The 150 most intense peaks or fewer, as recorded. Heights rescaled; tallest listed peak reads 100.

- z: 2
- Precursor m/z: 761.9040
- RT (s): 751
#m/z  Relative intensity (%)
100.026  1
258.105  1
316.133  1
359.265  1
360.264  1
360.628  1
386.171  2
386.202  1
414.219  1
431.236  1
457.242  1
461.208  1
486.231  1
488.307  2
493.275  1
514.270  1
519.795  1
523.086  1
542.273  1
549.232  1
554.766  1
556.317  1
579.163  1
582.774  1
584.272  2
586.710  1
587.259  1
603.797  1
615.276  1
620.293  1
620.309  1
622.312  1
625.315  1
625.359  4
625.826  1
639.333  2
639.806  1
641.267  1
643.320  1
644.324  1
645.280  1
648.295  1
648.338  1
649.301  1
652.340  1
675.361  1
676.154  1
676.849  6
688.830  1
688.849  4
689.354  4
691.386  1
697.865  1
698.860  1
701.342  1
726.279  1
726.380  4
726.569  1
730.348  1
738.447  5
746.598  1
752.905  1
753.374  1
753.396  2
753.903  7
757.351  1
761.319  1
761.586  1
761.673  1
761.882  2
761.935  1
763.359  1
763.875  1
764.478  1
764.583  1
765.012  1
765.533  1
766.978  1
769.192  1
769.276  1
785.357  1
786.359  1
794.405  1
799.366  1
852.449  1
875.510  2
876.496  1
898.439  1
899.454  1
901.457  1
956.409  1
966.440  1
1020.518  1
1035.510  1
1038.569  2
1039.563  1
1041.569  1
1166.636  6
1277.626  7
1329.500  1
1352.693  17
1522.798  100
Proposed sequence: AVGEGAYHLHELVK - 0.99
Modifications: none
Chemical formula: C69H107N19O20
Calculated monoisotopic mass: 1521.7940 Da
Cleavages seen: 12 of 13
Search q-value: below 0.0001
From protein: FAD linked oxidase domain protein (Amuc_1466, B2UL15)
Position in protein: 428-441
Organism: Akkermansia muciniphila
Neutral mass: 1521.793 Da
Fragment ions: 359.265 -> y3; 488.307 -> y4; 493.275 -> internal LHEL; 519.795 -> y8²⁺; 582.774 -> b11²⁺; 625.359 -> y5; 639.333 -> y11-H2O²⁺; 648.295 -> b7; 648.338 -> y11²⁺; 649.301 -> b7 iso1; 676.849 -> y12²⁺; 688.849 -> b13²⁺; 689.354 -> b13²⁺ iso1; 726.380 -> y13²⁺; 738.447 -> y6; 752.905 -> precursor-H2O²⁺; 753.396 -> precursor-NH3²⁺; 785.357 -> b8; 875.510 -> y7; 898.439 -> b9; 1035.510 -> b10; 1038.569 -> y8; 1039.563 -> y8 iso1; 1166.636 -> y10; 1277.626 -> b12; 1352.693 -> y12; 1522.798 -> precursor

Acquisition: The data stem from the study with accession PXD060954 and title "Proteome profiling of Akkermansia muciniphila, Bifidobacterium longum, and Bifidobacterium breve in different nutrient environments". Taxon: Akkermansia muciniphila ATCC BAA-835. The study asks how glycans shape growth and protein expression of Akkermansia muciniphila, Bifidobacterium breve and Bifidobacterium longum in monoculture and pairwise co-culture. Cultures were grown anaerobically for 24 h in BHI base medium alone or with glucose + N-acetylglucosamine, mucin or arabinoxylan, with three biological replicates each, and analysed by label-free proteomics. Sample details: strain: ATCC BAA-835; treatment: monoculture; medium: BHI base medium; material: cell pellet; time: 24 h. Digestion enzyme: trypsin. Mass spectrometer: timsTOF Pro.